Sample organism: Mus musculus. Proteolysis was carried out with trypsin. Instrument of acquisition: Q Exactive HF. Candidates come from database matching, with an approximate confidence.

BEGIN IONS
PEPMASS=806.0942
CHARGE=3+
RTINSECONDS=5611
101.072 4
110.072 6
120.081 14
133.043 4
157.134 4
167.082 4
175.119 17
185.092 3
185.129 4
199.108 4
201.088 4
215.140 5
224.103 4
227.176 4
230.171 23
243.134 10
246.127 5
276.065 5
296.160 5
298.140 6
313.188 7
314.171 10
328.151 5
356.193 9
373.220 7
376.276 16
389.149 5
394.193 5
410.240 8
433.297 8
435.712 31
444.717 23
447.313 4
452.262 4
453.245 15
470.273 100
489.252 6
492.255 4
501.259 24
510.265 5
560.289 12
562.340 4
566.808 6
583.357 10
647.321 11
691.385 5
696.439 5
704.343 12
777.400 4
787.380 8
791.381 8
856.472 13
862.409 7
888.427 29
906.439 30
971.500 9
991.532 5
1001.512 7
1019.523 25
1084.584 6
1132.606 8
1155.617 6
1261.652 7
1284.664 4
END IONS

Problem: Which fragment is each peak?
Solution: 175.119 y1+ | 373.220 y3+ | 470.273 y4+ | 583.357 y5+ | 696.439 y6+ | 856.472 y7+ | 971.500 y8+ | 1084.584 y9+ | 1155.617 y10+ | 1284.664 y11+ | 489.252 b3+ | 560.289 b4+ | 647.321 b5+ | 704.343 b6+ | 906.439 b8+ | 1019.523 b9+ | 1132.606 b10+ | 1261.652 b11+ | 356.193 y3-NH3+ | 452.262 y4-H2O+ | 453.245 y4-NH3+ | 787.380 b7-H2O+ | 888.427 b8-H2O+ | 1001.512 b9-H2O+ | 991.532 a9+ | 157.134 internal AL-CO | 185.129 internal AL | 199.108 internal PT | 201.088 internal EA | 215.140 internal TL | 227.176 internal LL | 243.134 internal LE | 276.065 internal DC(+57.02) | 296.160 internal PPT | 314.171 internal LEA | 389.149 internal LDC(+57.02) | 133.043 Imm-C(cam) | 230.171 whole tag

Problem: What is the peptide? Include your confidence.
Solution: (+229.16)-DGSASGTTLLEALDC(+57.02)ILPPTR
Confidence in the match: firm, 99%

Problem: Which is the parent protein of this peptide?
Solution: Elongation factor 1-alpha 1 (Eef1a1, P10126), residues 220 to 240.

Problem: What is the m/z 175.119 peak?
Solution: It is y1+ at m/z 175.119: the last residue (R), charge 1+.

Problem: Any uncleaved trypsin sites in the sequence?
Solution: No site was missed.

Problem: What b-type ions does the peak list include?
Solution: b3, b4, b5, b6, b8, b9, b10 and b11.